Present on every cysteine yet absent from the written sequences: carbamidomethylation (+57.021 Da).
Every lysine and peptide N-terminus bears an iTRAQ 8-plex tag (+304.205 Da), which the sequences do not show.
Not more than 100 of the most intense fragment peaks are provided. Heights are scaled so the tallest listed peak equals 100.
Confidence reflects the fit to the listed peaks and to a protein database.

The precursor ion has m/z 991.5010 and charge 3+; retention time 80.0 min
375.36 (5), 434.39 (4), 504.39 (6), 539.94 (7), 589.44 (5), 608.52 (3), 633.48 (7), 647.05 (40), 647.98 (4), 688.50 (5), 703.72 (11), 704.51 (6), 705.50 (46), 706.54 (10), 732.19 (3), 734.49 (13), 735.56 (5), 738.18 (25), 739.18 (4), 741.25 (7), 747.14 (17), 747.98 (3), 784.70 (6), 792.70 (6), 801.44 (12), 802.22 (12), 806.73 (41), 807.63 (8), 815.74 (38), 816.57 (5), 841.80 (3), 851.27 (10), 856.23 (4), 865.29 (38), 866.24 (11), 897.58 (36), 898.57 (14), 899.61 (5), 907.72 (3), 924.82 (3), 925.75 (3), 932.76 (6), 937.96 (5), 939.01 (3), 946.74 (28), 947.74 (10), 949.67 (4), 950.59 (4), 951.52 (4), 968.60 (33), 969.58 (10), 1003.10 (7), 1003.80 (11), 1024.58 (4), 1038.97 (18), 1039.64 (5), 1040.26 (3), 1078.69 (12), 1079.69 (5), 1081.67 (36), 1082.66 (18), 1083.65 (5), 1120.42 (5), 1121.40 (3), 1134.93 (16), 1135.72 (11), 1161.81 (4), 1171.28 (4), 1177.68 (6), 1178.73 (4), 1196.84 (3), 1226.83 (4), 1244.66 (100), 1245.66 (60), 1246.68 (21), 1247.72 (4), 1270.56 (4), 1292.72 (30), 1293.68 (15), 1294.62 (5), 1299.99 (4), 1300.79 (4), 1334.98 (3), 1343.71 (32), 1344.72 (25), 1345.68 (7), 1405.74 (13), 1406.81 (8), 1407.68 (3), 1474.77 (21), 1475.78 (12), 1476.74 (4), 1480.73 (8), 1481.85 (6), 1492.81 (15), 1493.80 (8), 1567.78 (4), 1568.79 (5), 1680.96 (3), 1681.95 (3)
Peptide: ERDPFEVDLSHVYLAYTEESLR
P(correct): 0.99
Modifications: only the fixed ones
Elemental formula: C126[13C]7H202N33[15N]O43
Calculated monoisotopic mass: 2971.4870 Da
Error: -2.0 ppm
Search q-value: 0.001
Stretches of unproven order: R2-D3, P4-F5, S20-R22
Annotation:
375.36  y_3
434.39  b_1
504.39  y_4
539.94  b_6++
589.44  b_7++
633.48  y_5
647.05  b_8++
688.50  b_3-NH3
703.72  b_9++
705.50  b_3
706.54  b_3 M+1
734.49  y_6
735.56  y_6 M+1
747.14  b_10++ or b_16+++
806.73  b_11-H2O++
815.74  b_11++
865.29  b_12++
897.58  y_7
946.74  b_13++
949.67  b_5
950.59  y_8-H2O
951.52  y_8-NH3
968.60  y_8
969.58  y_8 M+1
1003.10  b_14++
1038.97  b_15++
1078.69  b_6
1079.69  b_6 M+1
1081.67  y_9
1082.66  y_9 M+1
1134.93  y_19++
1177.68  b_7
1178.73  b_7 M+1
1244.66  y_10
1245.66  y_10 M+1
1292.72  b_8
1293.68  b_8 M+1
1299.99  b_19++
1343.71  y_11
1344.72  y_11 M+1
1405.74  b_9
1406.81  b_9 M+1
1474.77  b_10-H2O
1475.78  b_10-H2O M+1
1492.81  b_10
1493.80  b_10 M+1
1680.96  y_14
1681.95  y_14 M+1

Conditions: The analysed material came from Rattus rattus. Experimental condition: material: INS-1E insulinoma cells; strain: INS-1E. The protease here was trypsin. Fragmentation: CID; instrument: LTQ Orbitrap Velos. Fragment tolerance: 0.5 m/z.